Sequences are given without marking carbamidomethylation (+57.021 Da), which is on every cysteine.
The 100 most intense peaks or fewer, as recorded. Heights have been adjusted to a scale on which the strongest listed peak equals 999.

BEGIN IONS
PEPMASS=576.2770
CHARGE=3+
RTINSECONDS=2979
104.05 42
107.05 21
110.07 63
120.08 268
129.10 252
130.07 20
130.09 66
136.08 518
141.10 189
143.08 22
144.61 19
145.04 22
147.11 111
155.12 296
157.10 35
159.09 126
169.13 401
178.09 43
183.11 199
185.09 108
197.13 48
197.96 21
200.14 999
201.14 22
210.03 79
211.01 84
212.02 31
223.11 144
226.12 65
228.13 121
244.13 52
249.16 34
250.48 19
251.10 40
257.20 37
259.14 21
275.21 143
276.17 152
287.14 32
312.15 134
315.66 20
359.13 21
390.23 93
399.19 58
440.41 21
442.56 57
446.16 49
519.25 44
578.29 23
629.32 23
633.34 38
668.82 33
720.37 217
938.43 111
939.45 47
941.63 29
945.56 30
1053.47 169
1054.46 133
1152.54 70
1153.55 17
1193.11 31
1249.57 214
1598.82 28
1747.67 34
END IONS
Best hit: NIYSPVDSMSGWDKK
Confidence: 99%
Explained intensity: 64%
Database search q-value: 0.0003
Source protein: Uncharacterized protein (HMPREF9195_00920, A0AA87NTH5)
Protein positions: 531-545
Observed mass: 1725.809 Da
Identified fragments: 147.11 -> y1, 275.21 -> y2, 390.23 -> y3, 633.34 -> y5, 720.37 -> y6, 938.43 -> y8, 1053.47 -> y9, 1152.54 -> y10, 668.82 -> y12++, 228.13 -> b2, 129.10 -> y1-H2O, 130.09 -> y1-NH3, 257.20 -> y2-H2O, 200.14 -> a2, 157.10 -> int(SP-CO), 169.13 -> int(PV-CO), 185.09 -> int(SP), 197.13 -> int(PV), 223.11 -> int(YS-CO), 244.13 -> int(DK), 251.10 -> int(YS), 312.15 -> int(PVD), 359.13 -> int(GWD), 399.19 -> int(SPVD), 446.16 -> int(SGWD), 104.05 -> imm M, 136.08 -> imm Y, 159.09 -> imm W, 201.14 -> a2 isotope, 1153.55 -> y10 isotope

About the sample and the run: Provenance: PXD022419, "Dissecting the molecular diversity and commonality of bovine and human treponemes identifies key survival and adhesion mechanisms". Cleavage enzyme: trypsin. Mass spectrometer used: Q Exactive.